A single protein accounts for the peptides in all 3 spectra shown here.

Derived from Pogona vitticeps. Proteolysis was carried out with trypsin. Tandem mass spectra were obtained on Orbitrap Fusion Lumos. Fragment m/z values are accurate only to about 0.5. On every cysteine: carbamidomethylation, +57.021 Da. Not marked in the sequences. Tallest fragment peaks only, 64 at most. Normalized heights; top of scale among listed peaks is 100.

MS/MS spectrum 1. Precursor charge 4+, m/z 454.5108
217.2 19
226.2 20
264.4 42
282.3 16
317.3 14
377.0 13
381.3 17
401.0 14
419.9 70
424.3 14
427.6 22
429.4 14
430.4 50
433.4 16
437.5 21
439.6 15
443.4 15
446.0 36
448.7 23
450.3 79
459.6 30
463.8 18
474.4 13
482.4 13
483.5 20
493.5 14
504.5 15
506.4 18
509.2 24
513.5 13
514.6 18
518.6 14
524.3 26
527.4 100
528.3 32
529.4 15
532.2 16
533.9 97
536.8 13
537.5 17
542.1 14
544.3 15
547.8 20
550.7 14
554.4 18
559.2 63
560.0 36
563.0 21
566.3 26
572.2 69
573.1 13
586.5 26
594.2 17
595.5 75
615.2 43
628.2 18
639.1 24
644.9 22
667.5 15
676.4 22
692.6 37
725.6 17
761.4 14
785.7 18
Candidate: TDSKESLKSSPKPLAVK
Reliability: 99%
Fragment matches: 527.4 = y5; 533.9 = y15^3; 450.3 = precursor-H2O^4; 430.4 = y4; 264.4 = y5^2; 692.6 = y13^2; 528.3 = y5 M+1; 644.9 = b12^2; 463.8 = y9^2; 628.2 = y12^2; 785.7 = b15^2; 381.3 = b7^2; 532.2 = b10^2; 761.4 = b7; 317.3 = y3

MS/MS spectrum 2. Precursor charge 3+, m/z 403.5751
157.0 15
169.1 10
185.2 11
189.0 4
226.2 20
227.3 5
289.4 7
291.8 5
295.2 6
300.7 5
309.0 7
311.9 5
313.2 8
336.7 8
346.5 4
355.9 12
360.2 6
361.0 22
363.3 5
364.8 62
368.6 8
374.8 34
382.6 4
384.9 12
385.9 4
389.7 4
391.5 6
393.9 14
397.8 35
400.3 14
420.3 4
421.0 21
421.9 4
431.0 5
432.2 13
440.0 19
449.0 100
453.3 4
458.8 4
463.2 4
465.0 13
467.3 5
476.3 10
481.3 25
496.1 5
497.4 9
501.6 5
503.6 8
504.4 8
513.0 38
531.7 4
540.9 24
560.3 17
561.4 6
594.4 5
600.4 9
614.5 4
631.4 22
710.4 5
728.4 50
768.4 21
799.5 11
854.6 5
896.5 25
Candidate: SPKPAPAKREK
Reliability: 99%
Fragment matches: 449.0 = y8^2; 364.8 = y6^2; 728.4 = y6; 513.0 = y9^2; 397.8 = precursor-H2O^3; 374.8 = y10^3; 481.3 = b5; 896.5 = y8; 631.4 = y5; 440.0 = y8-H2O^2; 560.3 = y4; 157.0 = a2 or b3^2; 400.3 = y7^2; 432.2 = y3; 355.9 = y6-H2O^2; 185.2 = b2; 799.5 = y7; 313.2 = b3; 295.2 = b3-H2O; 467.3 = b9^2; 710.4 = y6-H2O

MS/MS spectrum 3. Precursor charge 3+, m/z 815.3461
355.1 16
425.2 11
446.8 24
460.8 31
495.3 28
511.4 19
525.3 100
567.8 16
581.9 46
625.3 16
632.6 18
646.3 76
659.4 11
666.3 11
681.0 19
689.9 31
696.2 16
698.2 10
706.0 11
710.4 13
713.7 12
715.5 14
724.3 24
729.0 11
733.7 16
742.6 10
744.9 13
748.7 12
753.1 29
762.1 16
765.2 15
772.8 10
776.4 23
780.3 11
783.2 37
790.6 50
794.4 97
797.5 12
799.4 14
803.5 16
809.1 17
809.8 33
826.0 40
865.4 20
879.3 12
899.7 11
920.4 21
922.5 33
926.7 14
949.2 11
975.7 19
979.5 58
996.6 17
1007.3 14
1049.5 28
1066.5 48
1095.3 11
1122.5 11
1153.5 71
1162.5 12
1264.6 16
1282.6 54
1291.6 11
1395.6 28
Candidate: AEDHGDASHELESSGGAPSDYGQK
Reliability: 99%
Fragment matches: 525.3 = b10^2; 794.4 = y7; 646.3 = b12^2; 1153.5 = y12; 979.5 = y10; 1282.6 = y13; 790.6 = b16^2; 1066.5 = y11; 581.9 = b11^2; 826.0 = b17^2; 783.2 = b8; 922.5 = y9; 460.8 = b9^2; 689.9 = b13^2; 753.1 = b15-H2O^2; 495.3 = y4; 1395.6 = y14; 1049.5 = b10 or y11-NH3; 724.3 = b14-H2O^2 or b22^3; 776.4 = y7-H2O; 920.4 = b9; 865.4 = y8; 681.0 = b13-H2O^2; 975.7 = b20^2; 996.6 = y20^2; 762.1 = b15^2; 696.2 = b7; 625.3 = b6; 765.2 = b8-H2O; 1162.5 = b11; 1122.5 = y22^2; 1291.6 = b12; 698.2 = y14^2

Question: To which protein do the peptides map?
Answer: Microtubule-associated protein 1A isoform X1 (MAP1A, A0ABM5EWX5).